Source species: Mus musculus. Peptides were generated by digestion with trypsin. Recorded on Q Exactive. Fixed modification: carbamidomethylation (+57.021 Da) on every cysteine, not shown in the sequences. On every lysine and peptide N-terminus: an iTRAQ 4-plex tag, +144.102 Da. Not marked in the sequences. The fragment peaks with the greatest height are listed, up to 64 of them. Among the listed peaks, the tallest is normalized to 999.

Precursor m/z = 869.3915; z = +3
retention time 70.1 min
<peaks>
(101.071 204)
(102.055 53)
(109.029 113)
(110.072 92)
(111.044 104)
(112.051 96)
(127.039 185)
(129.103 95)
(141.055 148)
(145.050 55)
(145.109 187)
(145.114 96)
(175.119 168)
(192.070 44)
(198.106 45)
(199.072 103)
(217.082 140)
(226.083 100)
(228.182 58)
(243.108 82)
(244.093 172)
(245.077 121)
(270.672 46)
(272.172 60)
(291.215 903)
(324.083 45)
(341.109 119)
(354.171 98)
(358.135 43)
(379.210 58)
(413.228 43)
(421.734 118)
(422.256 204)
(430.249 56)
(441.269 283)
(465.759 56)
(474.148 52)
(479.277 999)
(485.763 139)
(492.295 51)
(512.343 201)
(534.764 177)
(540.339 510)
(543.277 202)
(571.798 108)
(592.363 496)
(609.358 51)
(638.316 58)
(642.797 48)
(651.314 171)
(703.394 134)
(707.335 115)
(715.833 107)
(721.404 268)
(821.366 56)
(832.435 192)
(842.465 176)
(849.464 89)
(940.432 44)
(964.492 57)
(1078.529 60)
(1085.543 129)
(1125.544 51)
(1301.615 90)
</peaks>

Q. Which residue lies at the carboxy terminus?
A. Lysine [K].

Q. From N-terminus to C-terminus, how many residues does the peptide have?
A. 20 amino acid residues.

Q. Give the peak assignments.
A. 291.215 -> y1 +K | 422.256 -> y2 +M | 479.277 -> y3 +G | 592.363 -> y4 +L | 721.404 -> y5 +E | 849.464 -> y6 +Q | 964.492 -> y7 +D | 1078.529 -> y8 +N | 638.316 -> b4 | 940.432 -> b7 +STN | 703.394 -> y5-H2O | 832.435 -> y6-NH3 | 441.269 -> b3-H3PO4 | 540.339 -> b4-H3PO4 | 270.672 -> b4-H3PO4²⁺ | 707.335 -> b5-H2O | 354.171 -> b5-H2O²⁺ | 842.465 -> b7-H3PO4 | 421.734 -> b7-H3PO4²⁺ | 485.763 -> b8-H3PO4²⁺ | 1085.543 -> b9-H3PO4 | 543.277 -> b9-H3PO4²⁺ | 1301.615 -> b11-H3PO4 | 651.314 -> b11-H3PO4²⁺ | 715.833 -> b12-H3PO4²⁺ | 199.072 -> int DT-H2O | 217.082 -> int DT | 243.108 -> int NQ | 244.093 -> int QD | 245.077 -> int DE | 358.135 -> int NQD | 474.148 -> int DEND | 101.071 -> immonium Q | 102.055 -> immonium E | 145.109 -> whole tag

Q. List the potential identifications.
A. RAS[Phospho]VSTNQDTDENDQELGMK
Confidence: very strong, 99%
Other candidates: -

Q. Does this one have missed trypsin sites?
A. 1 missed, following R1.

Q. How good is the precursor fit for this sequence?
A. The m/z calculates to 869.3930, so the error is -1.7 ppm.

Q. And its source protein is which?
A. 182 kDa tankyrase-1-binding protein (Tnks1bp1, P58871), residues 885 to 904.